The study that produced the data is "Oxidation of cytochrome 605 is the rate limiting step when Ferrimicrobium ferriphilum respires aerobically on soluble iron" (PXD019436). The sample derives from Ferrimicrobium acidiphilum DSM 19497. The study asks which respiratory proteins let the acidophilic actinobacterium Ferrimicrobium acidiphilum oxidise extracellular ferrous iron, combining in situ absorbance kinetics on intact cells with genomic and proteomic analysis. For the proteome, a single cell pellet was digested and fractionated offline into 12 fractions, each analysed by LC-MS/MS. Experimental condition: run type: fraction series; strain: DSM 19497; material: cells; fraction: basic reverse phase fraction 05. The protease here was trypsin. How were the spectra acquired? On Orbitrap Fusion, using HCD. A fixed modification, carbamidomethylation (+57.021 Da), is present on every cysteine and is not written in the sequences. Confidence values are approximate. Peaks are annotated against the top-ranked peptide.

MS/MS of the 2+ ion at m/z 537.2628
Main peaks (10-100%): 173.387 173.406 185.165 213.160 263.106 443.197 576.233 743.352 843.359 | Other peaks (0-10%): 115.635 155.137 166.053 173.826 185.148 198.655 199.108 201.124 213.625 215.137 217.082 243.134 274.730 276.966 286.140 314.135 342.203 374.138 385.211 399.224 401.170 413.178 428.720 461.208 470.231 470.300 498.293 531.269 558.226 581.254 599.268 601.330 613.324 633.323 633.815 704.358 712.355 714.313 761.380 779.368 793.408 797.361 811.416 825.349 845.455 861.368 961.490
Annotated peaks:
166.05,y1
263.11,y2
461.21,y4
576.23,y5
861.37,y8
213.16,b2
342.20,b3
399.22,b4
498.29,b5
613.32,b6
811.42,b8
199.11,y2-CH4SO
443.20,y4-H2O
558.23,y5-H2O
714.31,y7-H2O
843.36,y8-H2O
793.41,b8-H2O
185.17,a2
470.30,a5
215.14,int IE-CO
243.13,int IE
286.14,int EGV
314.14,int DPT
401.17,int EGVD
Sequence: VIEGVDPTPM[+15.9949]
Conf.: firm
Runners-up: none
Formula: C46H76N10O17S; Precursor error: -0.0 ppm; Share of listed intensity explained: 67%; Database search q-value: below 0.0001; Source protein: ATP-dependent Clp protease ATP-binding subunit ClpC1 (clpC1, A0A0D8FUM5); Protein positions: 824-833; Organism: Ferrimicrobium acidiphilum; Neutral mass: 1072.511 Da; Residues the ladder does not order: V1-I2, P7-T8